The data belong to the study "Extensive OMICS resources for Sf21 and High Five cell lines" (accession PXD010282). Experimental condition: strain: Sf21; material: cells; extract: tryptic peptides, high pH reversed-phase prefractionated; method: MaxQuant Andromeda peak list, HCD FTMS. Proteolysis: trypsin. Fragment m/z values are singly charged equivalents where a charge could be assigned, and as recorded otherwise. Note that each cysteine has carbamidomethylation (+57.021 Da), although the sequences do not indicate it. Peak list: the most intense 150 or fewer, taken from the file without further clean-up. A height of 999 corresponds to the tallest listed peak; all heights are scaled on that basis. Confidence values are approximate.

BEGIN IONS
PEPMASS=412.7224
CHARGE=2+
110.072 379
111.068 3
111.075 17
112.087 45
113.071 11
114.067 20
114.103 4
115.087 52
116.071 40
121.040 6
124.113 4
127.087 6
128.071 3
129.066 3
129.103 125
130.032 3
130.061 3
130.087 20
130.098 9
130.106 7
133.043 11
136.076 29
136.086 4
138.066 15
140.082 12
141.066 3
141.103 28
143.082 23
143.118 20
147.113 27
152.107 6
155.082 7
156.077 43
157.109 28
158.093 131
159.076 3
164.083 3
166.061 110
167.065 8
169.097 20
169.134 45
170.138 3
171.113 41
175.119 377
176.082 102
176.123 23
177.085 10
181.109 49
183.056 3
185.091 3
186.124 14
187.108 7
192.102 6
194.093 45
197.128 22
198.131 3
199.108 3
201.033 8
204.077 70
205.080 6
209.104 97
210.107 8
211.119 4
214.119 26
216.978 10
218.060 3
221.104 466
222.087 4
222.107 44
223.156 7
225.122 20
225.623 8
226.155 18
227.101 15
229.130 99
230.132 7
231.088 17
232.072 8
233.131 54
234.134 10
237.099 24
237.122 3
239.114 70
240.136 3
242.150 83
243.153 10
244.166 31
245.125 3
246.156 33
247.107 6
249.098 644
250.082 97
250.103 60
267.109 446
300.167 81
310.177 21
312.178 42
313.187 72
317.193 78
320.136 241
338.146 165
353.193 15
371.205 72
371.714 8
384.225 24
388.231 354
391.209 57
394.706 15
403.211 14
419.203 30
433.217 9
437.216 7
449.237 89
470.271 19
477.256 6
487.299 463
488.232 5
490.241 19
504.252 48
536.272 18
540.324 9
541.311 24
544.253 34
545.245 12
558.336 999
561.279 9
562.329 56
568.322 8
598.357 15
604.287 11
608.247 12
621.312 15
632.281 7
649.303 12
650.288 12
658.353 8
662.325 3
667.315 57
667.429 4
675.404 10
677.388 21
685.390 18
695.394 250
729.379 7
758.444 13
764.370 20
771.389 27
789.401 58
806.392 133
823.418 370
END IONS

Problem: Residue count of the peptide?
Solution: A total of 8 residues.

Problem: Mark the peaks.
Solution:
110.072 imm(H)
111.075 imm(H) iso1
112.087 imm(R-NH3)
115.087 int AA-CO
143.082 int AA
143.118 int AV-CO
157.109 y1-H2O
158.093 y1-NH3
171.113 int AV
175.119 y1
176.123 y1 iso1
181.109 int HA-CO
209.104 int HA
210.107 int HA iso1
214.119 int AAA
229.130 y2-NH3
230.132 y2-NH3 iso1
239.114 a2
242.150 int AVA
243.153 int AVA iso1
246.156 y2
249.098 b2-H2O
250.103 b2-H2O iso1
267.109 b2
300.167 y3-NH3
313.187 int AVAA
317.193 y3
320.136 b3-H2O
338.146 b3
371.205 y4-NH3
388.231 y4
419.203 b4-H2O
437.216 b4
470.271 y5-NH3
487.299 y5
490.241 b5-H2O
541.311 y6-NH3
558.336 y6
561.279 b6-H2O
695.394 y7

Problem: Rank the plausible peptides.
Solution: EHAVAAAR
Estimated probability: 0.99
Runners-up: none found

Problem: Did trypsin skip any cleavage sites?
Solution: No site was missed.

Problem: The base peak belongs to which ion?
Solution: The ion y6 gives the peak at m/z 558.336; it corresponds to the last 6 residues (AVAAAR), charge 1+.

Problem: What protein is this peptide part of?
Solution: Eukaryotic translation initiation factor 3 subunit C (LOC118274724, A0A2H1V5U3, Spodoptera frugiperda), residues 699 to 706 (shared; other genes: 1).